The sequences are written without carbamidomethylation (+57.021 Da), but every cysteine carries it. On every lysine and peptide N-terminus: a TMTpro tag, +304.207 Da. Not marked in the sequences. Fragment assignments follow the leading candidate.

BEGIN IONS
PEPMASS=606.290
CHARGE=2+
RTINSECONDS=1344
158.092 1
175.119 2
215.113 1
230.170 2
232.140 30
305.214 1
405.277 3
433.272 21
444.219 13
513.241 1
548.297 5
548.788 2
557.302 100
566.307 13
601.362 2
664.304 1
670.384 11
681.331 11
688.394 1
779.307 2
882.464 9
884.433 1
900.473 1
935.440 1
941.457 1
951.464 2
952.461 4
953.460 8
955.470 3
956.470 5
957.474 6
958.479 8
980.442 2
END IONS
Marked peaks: 158.092 is y1-17, 175.119 is y1, 215.113 is y2-17, 232.140 is y2, 305.214 is tag ion, 405.277 is a1, 433.272 is b1, 444.219 is y4, 513.241 is y5-98, 557.302 is p-98^2, 601.362 is b3, 670.384 is b4-98, 681.331 is y7-98, 779.307 is y7, 882.464 is b6-98, 980.442 is b6
Peptide candidates: {"QPAS[Phospho]PDGR": 0.99}
Modifications: phosphorylation on S4
Matched intensity: 77%
Cleavages seen: 5 of 7
Residues the ladder does not order: P2-A3, P5-D6

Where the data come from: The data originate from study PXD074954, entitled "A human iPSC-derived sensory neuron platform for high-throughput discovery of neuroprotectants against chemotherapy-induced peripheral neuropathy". This one is from Homo sapiens. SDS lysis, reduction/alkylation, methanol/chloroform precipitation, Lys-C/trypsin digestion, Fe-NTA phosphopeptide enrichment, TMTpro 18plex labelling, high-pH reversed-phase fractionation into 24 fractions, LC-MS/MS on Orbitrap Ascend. Conditions of this sample: run type: fraction series; extract: Fe-NTA phosphopeptide enrichment; fraction: 7. Protein cleavage by trypsin. Data were collected with HCD fragmentation on Orbitrap Ascend.